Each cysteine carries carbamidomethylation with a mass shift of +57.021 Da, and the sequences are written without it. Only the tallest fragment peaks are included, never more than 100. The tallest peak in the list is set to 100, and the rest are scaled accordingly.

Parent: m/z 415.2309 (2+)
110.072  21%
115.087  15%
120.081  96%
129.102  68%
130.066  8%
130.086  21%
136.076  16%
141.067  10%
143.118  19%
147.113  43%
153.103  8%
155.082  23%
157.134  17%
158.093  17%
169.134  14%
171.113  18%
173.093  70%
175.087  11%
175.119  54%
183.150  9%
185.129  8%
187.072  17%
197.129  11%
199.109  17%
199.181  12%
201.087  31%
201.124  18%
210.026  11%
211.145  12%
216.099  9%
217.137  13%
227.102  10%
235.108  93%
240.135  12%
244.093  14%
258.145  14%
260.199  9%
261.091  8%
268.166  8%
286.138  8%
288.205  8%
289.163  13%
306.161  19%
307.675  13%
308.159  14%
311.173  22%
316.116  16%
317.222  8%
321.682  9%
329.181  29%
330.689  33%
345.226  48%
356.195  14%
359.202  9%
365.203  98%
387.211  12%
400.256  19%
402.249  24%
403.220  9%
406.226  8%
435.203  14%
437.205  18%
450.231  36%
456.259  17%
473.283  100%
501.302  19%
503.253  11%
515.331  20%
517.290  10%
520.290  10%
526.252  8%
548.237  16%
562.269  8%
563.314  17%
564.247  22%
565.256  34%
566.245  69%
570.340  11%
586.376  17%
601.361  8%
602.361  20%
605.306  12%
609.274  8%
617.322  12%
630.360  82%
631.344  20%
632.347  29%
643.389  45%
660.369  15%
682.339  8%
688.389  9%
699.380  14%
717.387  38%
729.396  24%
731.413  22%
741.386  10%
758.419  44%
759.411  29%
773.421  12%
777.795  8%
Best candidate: AN[Deamidated]GIQGLR
Posterior probability: 99%
Modified residues: deamidation on N2
Error: +2.3 ppm
Intensity explained: 17%
Bonds covered: 7 of 7
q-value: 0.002
Protein: Insulin-degrading enzyme (Ide, Q9JHR7)
Protein's organism: Mus musculus
Peak labels: y1-NH3 = 158.093, y1 = 175.119, b2 = 187.072, a3 = 216.099, b3 = 244.093, y2 = 288.205, y3 = 345.226, prec-H2O 2+ = 406.226, y4-NH3 = 456.259, y4 = 473.283, y6 = 643.389, y7-NH3 = 741.386, y7 = 758.419

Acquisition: The sample was sourced from Mus musculus. Experimental condition: material: primary myoblasts; genotype: floxed control (Tnf flox); time: 2 days differentiation; extract: cytoplasmic protein fraction. Digestion was done with trypsin. Instrument = Orbitrap Exploris 480; fragmentation = HCD.